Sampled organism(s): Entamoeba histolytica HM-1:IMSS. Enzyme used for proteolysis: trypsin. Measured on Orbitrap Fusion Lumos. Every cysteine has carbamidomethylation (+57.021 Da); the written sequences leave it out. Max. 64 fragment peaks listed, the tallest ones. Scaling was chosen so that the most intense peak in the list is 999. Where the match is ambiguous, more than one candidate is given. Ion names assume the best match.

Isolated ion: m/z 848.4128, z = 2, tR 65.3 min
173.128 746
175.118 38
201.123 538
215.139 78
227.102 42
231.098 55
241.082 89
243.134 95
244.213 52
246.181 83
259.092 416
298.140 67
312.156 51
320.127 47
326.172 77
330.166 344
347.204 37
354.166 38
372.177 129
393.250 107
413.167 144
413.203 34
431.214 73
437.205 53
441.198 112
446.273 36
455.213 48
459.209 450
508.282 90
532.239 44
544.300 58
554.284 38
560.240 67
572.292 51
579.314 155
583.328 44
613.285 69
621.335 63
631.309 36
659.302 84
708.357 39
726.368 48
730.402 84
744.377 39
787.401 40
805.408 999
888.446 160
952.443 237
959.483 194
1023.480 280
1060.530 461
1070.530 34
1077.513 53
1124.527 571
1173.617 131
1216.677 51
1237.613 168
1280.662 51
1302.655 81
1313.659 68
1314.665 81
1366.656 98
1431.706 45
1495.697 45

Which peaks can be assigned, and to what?
246.18  y2
393.25  y3
579.31  y5
708.36  y6
805.41  y7
952.44  y8
1023.48  y9
1124.53  y10
1237.61  y11
1366.66  y12
1495.70  y13
201.12  b2
330.17  b3
459.21  b4
572.29  b5
744.38  b7
787.40  y7-H2O
888.45  y8-CH4SO
959.48  y9-CH4SO
1060.53  y10-CH4SO
1173.62  y11-CH4SO
1302.66  y12-CH4SO
1431.71  y13-CH4SO
312.16  b3-H2O
441.20  b4-H2O
554.28  b5-H2O
726.37  b7-H2O
173.13  a2
431.21  a4
544.30  a5
215.14  int. IT
227.10  int. PE
231.10  int. EE-CO
241.08  int. EE-H2O
243.13  int. LE
259.09  int. EE
298.14  int. PEA
320.13  int. TAM(+15.99)
354.17  int. LEE-H2O
372.18  int. LEE
413.17  int. PEAD
659.30  int. PEADFV

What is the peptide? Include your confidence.
#1 SLEEITAM(+15.99)PEADFVK | high, 99%

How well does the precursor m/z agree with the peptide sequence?
A theoretical m/z of 848.4109 puts the error at +2.2 ppm.

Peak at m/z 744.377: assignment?
That's b7 at m/z 744.377, in other words the first 7 residues (SLEEITA), charge 1+.

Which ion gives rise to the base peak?
That peak, m/z 805.408, is y7: the last 7 residues (PEADFVK), charge 1+.

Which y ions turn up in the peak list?
y2, y3, y5, y6, y7, y8, y9, y10, y11, y12 and y13.